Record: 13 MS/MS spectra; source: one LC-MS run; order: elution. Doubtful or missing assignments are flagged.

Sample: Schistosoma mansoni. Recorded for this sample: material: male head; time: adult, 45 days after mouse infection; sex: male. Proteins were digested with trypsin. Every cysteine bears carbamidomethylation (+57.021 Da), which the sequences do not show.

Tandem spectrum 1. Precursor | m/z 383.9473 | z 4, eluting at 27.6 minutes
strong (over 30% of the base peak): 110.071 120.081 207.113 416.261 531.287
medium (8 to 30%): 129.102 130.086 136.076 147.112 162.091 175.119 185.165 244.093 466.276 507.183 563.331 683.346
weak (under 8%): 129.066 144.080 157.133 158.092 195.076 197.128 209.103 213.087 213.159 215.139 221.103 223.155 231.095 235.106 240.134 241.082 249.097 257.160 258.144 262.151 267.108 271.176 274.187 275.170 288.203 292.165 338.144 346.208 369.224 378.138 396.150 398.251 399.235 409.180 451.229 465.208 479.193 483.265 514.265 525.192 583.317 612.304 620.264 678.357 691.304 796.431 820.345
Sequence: VLEEEHLAEHAQK (0.99)
Formula: C66H105N19O23
Peak annotations: 110.071 (immonium H), 129.102 (y1-H2O), 147.112 (y1), 185.165 (a2), 130.086 (y1-NH3), 683.346 (y6), 346.208 (y3), 258.144 (y2-NH3), 796.431 (y7), 483.265 (y4), 257.160 (y2-H2O), 213.159 (b2), 275.170 (y2), 612.304 (y5)

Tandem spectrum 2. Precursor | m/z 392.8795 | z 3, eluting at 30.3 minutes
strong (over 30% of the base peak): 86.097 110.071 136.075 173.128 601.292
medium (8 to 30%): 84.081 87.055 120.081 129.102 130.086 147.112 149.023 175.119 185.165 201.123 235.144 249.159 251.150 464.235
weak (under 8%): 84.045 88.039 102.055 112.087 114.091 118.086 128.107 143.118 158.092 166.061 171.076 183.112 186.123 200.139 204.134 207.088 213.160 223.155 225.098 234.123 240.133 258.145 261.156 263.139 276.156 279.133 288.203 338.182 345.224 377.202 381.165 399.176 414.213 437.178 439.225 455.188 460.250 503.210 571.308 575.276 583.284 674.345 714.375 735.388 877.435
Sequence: SLVYIHSTEK (0.99)
Formula: C53H85N13O17
Peak annotations: 86.097 (immonium L/I), 173.128 (a2), 136.075 (immonium Y), 110.071 (immonium H), 601.292 (y5), 84.081 (immonium K-NH3), 129.102 (y1-H2O), 235.144 (int VY-CO), 147.112 (y1), 464.235 (y4), 185.165 (int LV-CO), 201.123 (b2), 130.086 (y1-NH3), 251.150 (int IH), 84.045 (immonium E-H2O), 714.375 (y6), 225.098 (int HS), 263.139 (int VY), 583.284 (y5-H2O), 377.202 (y3), 455.188 (int HSTE), 877.435 (y7), 414.213 (int YIH), 258.145 (y2-H2O), 102.055 (immonium E), 213.160 (int LV), 276.156 (y2), 207.088 (int HS-H2O), 338.182 (int IHS), 183.112 (b2-H2O), 223.155 (int IH-CO), 439.225 (y7++)

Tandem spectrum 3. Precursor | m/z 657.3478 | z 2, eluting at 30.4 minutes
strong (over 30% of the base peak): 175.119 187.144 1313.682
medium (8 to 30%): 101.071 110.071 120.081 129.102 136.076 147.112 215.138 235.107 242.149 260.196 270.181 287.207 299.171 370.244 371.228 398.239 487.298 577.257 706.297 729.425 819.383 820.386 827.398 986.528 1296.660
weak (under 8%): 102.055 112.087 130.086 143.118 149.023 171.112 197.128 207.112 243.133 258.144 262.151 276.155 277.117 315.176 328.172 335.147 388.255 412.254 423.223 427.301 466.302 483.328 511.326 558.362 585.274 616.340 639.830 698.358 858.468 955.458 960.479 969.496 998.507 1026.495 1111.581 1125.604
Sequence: GNRQEIEQAIR (0.99)
Formula: C53H92N20O19
Peak annotations: 1313.682 (parent), 175.119 (y1), 101.071 (immonium Q), 827.398 (b7), 986.528 (y8), 729.425 (y6), 487.298 (y4), 1026.495 (b9), 616.340 (y5), 858.468 (y7), 1125.604 (y9-NH3), 998.507 (a9), 585.274 (b5), 102.055 (immonium E), 328.172 (b3), 112.087 (immonium R-NH3), 955.458 (b8), 969.496 (y8-NH3), 698.358 (b6)

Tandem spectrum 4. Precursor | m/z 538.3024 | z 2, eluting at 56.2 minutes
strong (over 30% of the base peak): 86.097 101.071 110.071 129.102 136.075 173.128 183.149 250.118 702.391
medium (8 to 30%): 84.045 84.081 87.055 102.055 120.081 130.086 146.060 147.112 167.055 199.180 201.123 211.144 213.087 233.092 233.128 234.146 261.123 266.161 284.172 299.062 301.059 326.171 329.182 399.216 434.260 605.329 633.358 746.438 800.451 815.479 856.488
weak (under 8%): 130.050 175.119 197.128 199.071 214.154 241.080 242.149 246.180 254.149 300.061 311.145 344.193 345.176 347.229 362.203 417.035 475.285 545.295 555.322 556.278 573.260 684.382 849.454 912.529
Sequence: YPIFTAVHK (0.99)
Formula: C53H78N12O12
Peak annotations: 86.097 (immonium L/I), 136.075 (immonium Y), 110.071 (immonium H), 702.391 (y6), 129.102 (y1-H2O), 284.172 (y2), 84.081 (immonium K-NH3), 147.112 (y1), 266.161 (y2-H2O), 233.128 (a2), 130.086 (y1-NH3), 815.479 (y7), 261.123 (b2), 120.081 (immonium F), 555.322 (y5), 912.529 (y8), 684.382 (y6-H2O)
Likely also present: SLQIAQSLSK (2+, m/z 537.81): 201.123 (b2), 234.146 (y2), 329.182 (b3), 347.229 (y3), 434.260 (y4), 633.358 (y6), 746.438 (y7)

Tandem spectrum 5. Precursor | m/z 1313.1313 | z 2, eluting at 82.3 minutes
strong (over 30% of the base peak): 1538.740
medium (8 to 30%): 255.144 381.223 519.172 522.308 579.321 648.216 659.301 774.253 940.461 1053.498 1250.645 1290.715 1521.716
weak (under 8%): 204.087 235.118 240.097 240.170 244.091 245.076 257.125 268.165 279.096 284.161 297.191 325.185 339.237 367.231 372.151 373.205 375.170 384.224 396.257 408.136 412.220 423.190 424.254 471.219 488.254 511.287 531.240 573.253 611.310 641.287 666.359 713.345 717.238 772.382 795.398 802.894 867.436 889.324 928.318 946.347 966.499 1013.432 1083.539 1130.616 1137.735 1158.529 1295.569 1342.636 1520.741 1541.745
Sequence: STVDQQIDTVPVSSSDVGAQTEPHK (0.90)
Formula: C109H177N31O44
Protein: RRM domain-containing protein (A0A5K4F3L3)
Species: Schistosoma mansoni
Peak annotations: 1538.740 (y15), 381.223 (y3), 1521.716 (y15-NH3), 659.301 (b6), 1520.741 (y15-H2O), 372.151 (int DQQ), 641.287 (b6-H2O), 966.499 (y9), 471.219 (int VDQQ), 531.240 (b5), 772.382 (b7), 611.310 (y5), 284.161 (int PVS), 867.436 (y8), 257.125 (int GAQ), 573.253 (int PVSSSD)

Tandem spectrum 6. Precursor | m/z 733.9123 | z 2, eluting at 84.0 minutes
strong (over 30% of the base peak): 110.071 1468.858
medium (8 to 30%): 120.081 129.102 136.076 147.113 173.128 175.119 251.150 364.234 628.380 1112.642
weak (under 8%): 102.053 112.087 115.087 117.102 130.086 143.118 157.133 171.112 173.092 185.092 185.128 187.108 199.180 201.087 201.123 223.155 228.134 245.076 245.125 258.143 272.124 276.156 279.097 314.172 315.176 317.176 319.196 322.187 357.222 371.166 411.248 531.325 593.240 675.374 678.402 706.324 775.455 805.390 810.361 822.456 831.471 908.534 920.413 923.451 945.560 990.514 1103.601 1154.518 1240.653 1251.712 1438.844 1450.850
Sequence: ILHLESVVQETAK (0.99)
Formula: C65H111N17O21
Peak annotations: 110.071 (immonium H), 129.102 (y1-H2O), 364.234 (b3), 147.113 (y1), 201.123 (y2-NH3), 130.086 (y1-NH3), 990.514 (y9), 1240.653 (y11), 1103.601 (y10), 199.180 (a2), 319.196 (y3), 675.374 (y6)
Likely also present: IAEAYDVLSDDEK (2+, m/z 734.35): 185.128 (b2), 276.156 (y2), 314.172 (b3), 593.240 (y5), 706.324 (y6), 805.390 (y7), 1154.518 (y10)

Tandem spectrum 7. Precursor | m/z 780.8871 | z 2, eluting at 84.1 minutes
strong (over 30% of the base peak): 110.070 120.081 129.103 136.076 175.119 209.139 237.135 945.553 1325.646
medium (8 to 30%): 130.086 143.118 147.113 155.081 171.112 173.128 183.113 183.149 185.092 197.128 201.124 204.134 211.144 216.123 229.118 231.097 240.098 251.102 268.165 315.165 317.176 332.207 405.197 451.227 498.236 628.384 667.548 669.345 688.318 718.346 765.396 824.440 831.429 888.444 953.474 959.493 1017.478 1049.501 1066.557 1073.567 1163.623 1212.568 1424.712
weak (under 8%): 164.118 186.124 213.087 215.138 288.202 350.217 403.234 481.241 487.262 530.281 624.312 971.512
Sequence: TEEQLQLGMHAFR selected as M+1 (0.80); something else (0.20)
Peak annotations: 110.070 (immonium H), 175.119 (y1), 120.081 (immonium F), 718.346 (y6), 959.493 (y8), 831.429 (y7), 231.097 (b2), 530.281 (y4), 213.087 (b2-H2O)

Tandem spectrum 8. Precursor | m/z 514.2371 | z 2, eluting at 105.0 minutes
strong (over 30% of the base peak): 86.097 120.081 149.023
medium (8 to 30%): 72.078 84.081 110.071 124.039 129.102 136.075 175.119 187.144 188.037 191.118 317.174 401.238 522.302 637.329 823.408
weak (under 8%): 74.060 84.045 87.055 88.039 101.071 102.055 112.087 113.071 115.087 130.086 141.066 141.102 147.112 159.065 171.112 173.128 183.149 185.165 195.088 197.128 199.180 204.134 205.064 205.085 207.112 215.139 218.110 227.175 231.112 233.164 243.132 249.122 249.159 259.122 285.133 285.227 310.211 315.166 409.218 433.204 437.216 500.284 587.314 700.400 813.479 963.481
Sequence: GM(+15.99)WDLSFR (0.99)
Formula: C46H66N12O13S
Protein: Serpin, putative (A0A3Q0KGR1)
Species: Schistosoma mansoni
Peak annotations: 86.097 (immonium L/I), 120.081 (immonium F), 175.119 (y1), 522.302 (y4), 823.408 (y6), 637.329 (y5), 409.218 (y3), 141.066 (b2-CH4SO), 205.064 (b2), 112.087 (immonium R-NH3), 88.039 (immonium D)

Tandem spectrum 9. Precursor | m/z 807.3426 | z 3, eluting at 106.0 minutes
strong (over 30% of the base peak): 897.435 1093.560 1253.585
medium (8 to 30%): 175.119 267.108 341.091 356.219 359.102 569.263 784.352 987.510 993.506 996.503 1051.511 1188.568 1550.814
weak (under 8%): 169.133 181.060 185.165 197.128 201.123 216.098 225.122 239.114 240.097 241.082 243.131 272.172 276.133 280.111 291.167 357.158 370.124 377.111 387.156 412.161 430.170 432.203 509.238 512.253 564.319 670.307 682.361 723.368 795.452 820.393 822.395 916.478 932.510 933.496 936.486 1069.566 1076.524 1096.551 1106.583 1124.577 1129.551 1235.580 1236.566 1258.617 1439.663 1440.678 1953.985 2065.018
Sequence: ESCFQEEAWCPVINTHCPR (0.99)
Formula: C102H150N30O33S3
Protein: Putative gelsolin (A0A3Q0KUI2)
Species: Schistosoma mansoni
Peak annotations: 1093.560 (y9), 1253.585 (y10), 897.435 (y7), 784.352 (y6), 359.102 (b3-H2O), 569.263 (y4), 996.503 (y8), 175.119 (y1), 272.172 (y2), 670.307 (y5), 357.158 (int CPV), 239.114 (int TH), 1440.678 (y11 M+1), 432.203 (y3), 1076.524 (y9-NH3), 197.128 (int PV), 1439.663 (y11), 169.133 (int PV-CO), 1236.566 (y10-NH3), 216.098 (int NT), 377.111 (b3), 276.133 (int FQ), 1235.580 (y10-H2O)

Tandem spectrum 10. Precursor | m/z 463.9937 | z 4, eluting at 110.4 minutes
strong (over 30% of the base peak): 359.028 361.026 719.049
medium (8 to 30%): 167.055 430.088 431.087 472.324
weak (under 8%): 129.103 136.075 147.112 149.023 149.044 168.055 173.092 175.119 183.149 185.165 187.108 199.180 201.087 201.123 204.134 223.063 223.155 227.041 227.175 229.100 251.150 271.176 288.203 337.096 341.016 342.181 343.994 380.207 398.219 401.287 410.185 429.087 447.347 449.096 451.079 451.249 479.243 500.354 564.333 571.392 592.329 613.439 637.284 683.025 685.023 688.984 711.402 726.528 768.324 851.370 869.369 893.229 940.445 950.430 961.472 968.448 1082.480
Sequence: MHRPDMTVNEAVALLR (0.90)
Formula: C78H133N25O23S2
Protein: Proteasome subunit beta (A0A3Q0KHT5)
Species: Schistosoma mansoni
Peak annotations: 472.324 (y4), 869.369 (b7), 571.392 (y5), 851.370 (b7-H2O), 175.119 (y1), 1082.480 (b9), 968.448 (b8), 637.284 (b5), 401.287 (y3), 288.203 (y2), 271.176 (y2-NH3), 940.445 (a8), 950.430 (b8-H2O), 768.324 (b6)

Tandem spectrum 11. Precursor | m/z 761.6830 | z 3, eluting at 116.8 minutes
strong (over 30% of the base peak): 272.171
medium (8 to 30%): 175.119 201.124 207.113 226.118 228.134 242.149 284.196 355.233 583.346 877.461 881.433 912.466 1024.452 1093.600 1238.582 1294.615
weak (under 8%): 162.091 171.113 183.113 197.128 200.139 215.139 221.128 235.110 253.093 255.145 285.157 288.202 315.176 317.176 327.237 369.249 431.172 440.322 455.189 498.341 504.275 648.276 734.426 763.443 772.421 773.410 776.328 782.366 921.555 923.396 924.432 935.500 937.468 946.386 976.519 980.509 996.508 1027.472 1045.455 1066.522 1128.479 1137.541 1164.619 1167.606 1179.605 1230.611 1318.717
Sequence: FSGSDSIHDVTLTFQCTDPR (0.99)
Formula: C97H147N27O35S
Peak annotations: 272.171 (y2), 175.119 (y1), 207.113 (a2), 1024.452 (y8), 1238.582 (y10), 776.328 (y6), 648.276 (y5), 235.110 (b2), 255.145 (y2-NH3), 1137.541 (y9), 946.386 (b9), 923.396 (y7), 1045.455 (b10), 1128.479 (b11-H2O)

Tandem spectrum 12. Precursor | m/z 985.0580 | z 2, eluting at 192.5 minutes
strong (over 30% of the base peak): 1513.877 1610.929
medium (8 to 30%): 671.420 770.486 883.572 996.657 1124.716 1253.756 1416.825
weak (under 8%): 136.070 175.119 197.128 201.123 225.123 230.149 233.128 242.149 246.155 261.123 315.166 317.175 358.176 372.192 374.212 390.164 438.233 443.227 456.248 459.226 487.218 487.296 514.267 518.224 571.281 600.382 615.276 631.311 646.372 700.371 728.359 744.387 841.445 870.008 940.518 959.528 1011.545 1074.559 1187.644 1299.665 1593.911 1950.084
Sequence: ETKPPYEQLLVALLQAR (0.99)
Formula: C90H149N23O26
Peak annotations: 1610.929 (y14), 1513.877 (y13), 883.572 (y8), 1124.716 (y10), 1253.756 (y11), 770.486 (y7), 671.420 (y6), 1416.825 (y12), 996.657 (y9), 487.218 (int PPYE), 1593.911 (y14-NH3), 175.119 (y1), 615.276 (int PPYEQ), 233.128 (int PY-CO), 390.164 (int PYE), 600.382 (y5), 728.359 (int PPYEQL), 487.296 (y4), 518.224 (int PYEQ), 631.311 (int PYEQL), 261.123 (int PY), 358.176 (int PPY), 438.233 (b4-H2O), 744.387 (int PYEQLL), 230.149 (int TK), 456.248 (b4), 870.008 (y15++), 374.212 (y3), 242.149 (int QL), 246.155 (y2)

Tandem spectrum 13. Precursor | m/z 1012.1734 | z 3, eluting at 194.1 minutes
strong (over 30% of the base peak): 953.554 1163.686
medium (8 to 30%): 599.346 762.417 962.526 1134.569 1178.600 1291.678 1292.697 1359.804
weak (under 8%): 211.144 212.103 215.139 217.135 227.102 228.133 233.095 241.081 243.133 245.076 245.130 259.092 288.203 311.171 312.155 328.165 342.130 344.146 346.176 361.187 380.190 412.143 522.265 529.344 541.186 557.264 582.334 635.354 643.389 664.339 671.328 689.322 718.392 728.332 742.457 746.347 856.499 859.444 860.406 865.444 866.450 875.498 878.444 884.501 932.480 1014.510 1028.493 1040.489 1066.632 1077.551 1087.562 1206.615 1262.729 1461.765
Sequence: TMLDDLGLEEQGDEEPVPLPNVNAGILR (0.90)
Formula: C130H212N34O47S
Protein: S-phase kinase-associated protein 1 (G4VGF4)
Species: Schistosoma mansoni
Peak annotations: 1163.686 (y11), 953.554 (y9), 1359.804 (y13), 856.499 (y8), 212.103 (int PN), 643.389 (y6), 742.457 (y7), 211.144 (int PL), 346.176 (b3), 215.139 (int LE-CO), 529.344 (y5), 243.133 (int LE), 227.102 (int EP), 635.354 (int PLPNVN), 217.135 (int ML-CO), 728.332 (b7-H2O), 233.095 (b2), 328.165 (b3-H2O), 259.092 (int EE), 245.130 (int ML), 311.171 (int PNV), 1066.632 (y10), 746.347 (b7), 344.146 (int LDD), 288.203 (y2), 241.081 (int EE-H2O), 245.076 (int DE), 689.322 (b6)